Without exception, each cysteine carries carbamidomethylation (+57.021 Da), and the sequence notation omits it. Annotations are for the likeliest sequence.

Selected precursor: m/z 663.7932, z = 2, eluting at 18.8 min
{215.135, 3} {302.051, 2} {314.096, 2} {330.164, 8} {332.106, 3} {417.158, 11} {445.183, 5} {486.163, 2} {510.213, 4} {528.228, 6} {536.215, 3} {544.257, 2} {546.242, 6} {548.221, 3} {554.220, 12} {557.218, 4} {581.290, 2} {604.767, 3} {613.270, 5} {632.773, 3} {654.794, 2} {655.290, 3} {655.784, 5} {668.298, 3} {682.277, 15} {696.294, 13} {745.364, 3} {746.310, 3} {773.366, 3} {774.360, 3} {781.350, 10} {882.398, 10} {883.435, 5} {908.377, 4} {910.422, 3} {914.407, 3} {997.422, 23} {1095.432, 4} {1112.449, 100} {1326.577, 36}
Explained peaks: y4 = 417.16, y5 = 554.22, y6 = 682.28, y7 = 781.35, y8 = 882.40, y9 = 997.42, y10 = 1112.45, y11(2+) = 613.27, b3 = 330.16, b5 = 546.24, b7 = 773.37, b8 = 910.42, y5-H2O = 536.22, y10-NH3 = 1095.43, y10-NH3(2+) = 548.22, y11-NH3(2+) = 604.77, b5-H2O = 528.23, precursor-H2O(2+) = 654.79, precursor-NH3(2+) = 655.29, precursor = 1326.58, internal-DDT-H2O = 314.10, internal-DDT = 332.11
Proposed peptide: TIDDTVQHPDGE, very high
Modifications: none | Chemical formula: C54H83N15O24 | Theoretical neutral mass: 1325.5735 Da | Bonds covered: 8 of 11 | Source protein: CTP synthase (pyrG, B8GW64) | Taxon: Caulobacter vibrioides | Cleavage: one end was not made by the enzyme | Order not fixed by the main ion series: P9-E12

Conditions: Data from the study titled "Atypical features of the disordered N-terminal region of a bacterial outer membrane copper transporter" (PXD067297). Species of origin: Caulobacter vibrioides NA1000. Experimental condition: strain: NA1000; medium: PYE. Protein digestion was performed with trypsin. Run on timsTOF Pro.